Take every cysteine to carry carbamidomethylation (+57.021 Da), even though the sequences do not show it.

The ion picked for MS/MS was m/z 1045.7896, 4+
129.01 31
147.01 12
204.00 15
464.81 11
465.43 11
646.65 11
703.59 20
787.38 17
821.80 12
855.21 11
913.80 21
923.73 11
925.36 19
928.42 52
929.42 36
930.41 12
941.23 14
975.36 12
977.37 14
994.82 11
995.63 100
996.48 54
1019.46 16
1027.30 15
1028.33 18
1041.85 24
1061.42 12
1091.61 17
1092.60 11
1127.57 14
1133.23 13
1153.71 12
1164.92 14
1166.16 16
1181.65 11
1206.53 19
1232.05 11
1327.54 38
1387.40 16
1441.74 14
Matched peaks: y1 +K at 147.01, y6 at 703.59, y9 +PGA at 928.42, y9(2+) at 464.81, y10 +Y at 1091.61, y24(2+) at 1327.54, b8 at 787.38, y1-18 at 129.01, b22(2+) or a12 at 1127.57, y9 iso1 at 929.42, y10 iso1 at 1092.60
Proposed sequence: AAPSVTLFPPSSEELQAN[+0.9840]KATLVCLISDFYPGAVTVAWK isolated at M+1 0.45 or AAPSVTLFPPSSEELQ[+0.9840]ANKATLVCLISDFYPGAVTVAWK isolated at M+1 0.15

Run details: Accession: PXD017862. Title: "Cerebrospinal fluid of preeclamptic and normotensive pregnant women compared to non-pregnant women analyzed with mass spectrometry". The sample derives from Homo sapiens. CSF (1 mL) taken before anesthetic administration, centrifuged within one hour, stored at -80 °C; label-free LC-MS/MS on an Orbitrap Fusion Lumos. Sample conditions: material: cerebrospinal fluid. Proteins were cut into peptides with trypsin. These are HCD spectra acquired on Orbitrap Fusion Lumos. Low-resolution MS/MS; allow 0.5 m/z on fragment masses.